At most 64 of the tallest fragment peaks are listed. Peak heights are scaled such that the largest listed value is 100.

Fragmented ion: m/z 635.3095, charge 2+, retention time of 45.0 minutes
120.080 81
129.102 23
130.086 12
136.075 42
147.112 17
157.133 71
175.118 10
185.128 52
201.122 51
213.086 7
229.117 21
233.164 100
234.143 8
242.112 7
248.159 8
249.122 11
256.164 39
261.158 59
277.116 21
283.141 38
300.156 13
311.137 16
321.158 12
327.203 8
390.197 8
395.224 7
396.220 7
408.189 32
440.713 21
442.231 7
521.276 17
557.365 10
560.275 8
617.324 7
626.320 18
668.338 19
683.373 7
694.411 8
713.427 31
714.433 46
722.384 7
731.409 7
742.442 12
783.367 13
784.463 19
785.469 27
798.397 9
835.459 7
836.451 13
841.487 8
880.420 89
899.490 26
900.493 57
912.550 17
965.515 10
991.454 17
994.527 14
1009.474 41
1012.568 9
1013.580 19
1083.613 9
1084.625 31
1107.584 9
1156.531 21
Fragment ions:
| m/z | ion |
|---|---|
| 147.112 | y1 |
| 321.158 | y2 |
| 408.189 | y3 |
| 521.276 | y4 |
| 668.338 | y5 |
| 783.367 | y6 |
| 880.420 | y7 |
| 440.713 | y7++ |
| 1156.531 | y9 |
| 261.158 | b2 |
| 390.197 | b3 |
| 129.102 | y1-H2O |
| 130.086 | y1-NH3 |
| 991.454 | y8-H2O |
| 233.164 | a2 |
| 120.080 | imm(F) |
Candidate sequences:
* IFEPDFISC(pam)K | 0.90
PTMs: propionamide on C9
Molecular formula: C59H88N12O17S
Mass error: -5.2 ppm
Bonds covered: 9 of 9
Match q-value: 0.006
From protein: Transcription termination factor 2 (CELE_T23H2.3, P91494)
Protein positions: 815-824
Protein's organism: Caenorhabditis elegans
Measured neutral mass: 1268.604 Da

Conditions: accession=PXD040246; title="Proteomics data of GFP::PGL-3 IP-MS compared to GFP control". Sample origin: Caenorhabditis elegans. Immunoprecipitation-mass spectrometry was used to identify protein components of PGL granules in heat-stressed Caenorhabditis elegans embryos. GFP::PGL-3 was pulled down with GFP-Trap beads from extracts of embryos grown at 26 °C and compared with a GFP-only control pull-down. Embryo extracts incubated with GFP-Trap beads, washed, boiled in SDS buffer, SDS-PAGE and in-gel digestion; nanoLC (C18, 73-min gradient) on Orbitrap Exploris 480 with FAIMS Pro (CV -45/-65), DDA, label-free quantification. The digestion used trypsin. The mass spectrometer used was Orbitrap Exploris 480, with HCD as the fragmentation method.